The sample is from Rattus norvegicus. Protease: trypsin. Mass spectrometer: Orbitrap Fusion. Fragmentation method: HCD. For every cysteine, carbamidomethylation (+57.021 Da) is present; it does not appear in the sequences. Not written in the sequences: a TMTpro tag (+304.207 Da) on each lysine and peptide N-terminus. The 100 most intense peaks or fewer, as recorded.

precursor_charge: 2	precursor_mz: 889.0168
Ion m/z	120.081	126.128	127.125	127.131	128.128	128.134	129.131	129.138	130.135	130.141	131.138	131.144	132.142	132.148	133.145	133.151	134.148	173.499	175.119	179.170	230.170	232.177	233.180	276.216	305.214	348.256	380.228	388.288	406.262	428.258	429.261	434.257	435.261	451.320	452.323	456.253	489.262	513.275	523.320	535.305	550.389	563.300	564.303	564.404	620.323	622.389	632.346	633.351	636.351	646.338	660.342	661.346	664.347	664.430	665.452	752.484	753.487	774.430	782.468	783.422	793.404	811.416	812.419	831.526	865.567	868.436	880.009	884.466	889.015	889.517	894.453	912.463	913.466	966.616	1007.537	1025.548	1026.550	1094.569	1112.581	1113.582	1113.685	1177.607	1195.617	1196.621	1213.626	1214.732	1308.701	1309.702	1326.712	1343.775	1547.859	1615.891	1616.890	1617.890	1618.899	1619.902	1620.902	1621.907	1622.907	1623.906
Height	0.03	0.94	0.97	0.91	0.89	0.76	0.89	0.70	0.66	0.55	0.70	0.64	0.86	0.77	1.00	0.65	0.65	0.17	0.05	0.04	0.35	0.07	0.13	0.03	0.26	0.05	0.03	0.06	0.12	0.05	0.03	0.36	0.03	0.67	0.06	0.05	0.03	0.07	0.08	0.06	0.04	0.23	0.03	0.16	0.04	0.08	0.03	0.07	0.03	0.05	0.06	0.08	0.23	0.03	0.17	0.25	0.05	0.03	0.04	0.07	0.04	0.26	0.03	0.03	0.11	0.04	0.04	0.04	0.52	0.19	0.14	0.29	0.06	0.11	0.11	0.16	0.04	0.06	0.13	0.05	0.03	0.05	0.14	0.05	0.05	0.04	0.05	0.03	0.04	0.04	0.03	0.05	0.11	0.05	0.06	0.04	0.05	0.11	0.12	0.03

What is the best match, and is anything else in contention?
- EETFTLSTIK - 99%

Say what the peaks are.
451.320 y1, 564.404 y2, 665.452 y3, 752.484 y4, 865.567 y5, 966.616 y6, 1113.685 y7, 1214.732 y8, 1343.775 y9, 434.257 b1, 563.300 b2, 664.347 b3, 811.416 b4, 912.463 b5, 1025.548 b6, 1112.581 b7, 1213.626 b8, 1326.712 b9, 646.338 b3-H2O, 793.404 b4-H2O, 894.453 b5-H2O, 1007.537 b6-H2O, 1094.569 b7-H2O, 1195.617 b8-H2O, 1308.701 b9-H2O, 406.262 a1, 535.305 a2, 636.351 a3, 783.422 a4, 884.466 a5, 880.009 precursor-H2O²⁺, 889.015 precursor²⁺, 120.081 Imm-F, 305.214 tag ion, 126.128 tag reporter, 127.125 tag reporter, 127.131 tag reporter, 128.128 tag reporter, 128.134 tag reporter, 129.131 tag reporter, 129.138 tag reporter, 130.135 tag reporter, 130.141 tag reporter, 131.138 tag reporter, 131.144 tag reporter, 132.142 tag reporter, 132.148 tag reporter, 133.145 tag reporter, 133.151 tag reporter, 134.148 tag reporter, 435.261 b1 M+1, 452.323 y1 M+1, 564.303 b2 M+1, 753.487 y4 M+1, 812.419 b4 M+1, 889.517 precursor²⁺ M+1, 913.466 b5 M+1, 1026.550 b6 M+1, 1113.582 b7 M+1, 1196.621 b8-H2O M+1, 1309.702 b9-H2O M+1

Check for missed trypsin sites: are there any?
There are none.

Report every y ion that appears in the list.
y1, y2, y3, y4, y5, y6, y7, y8 and y9.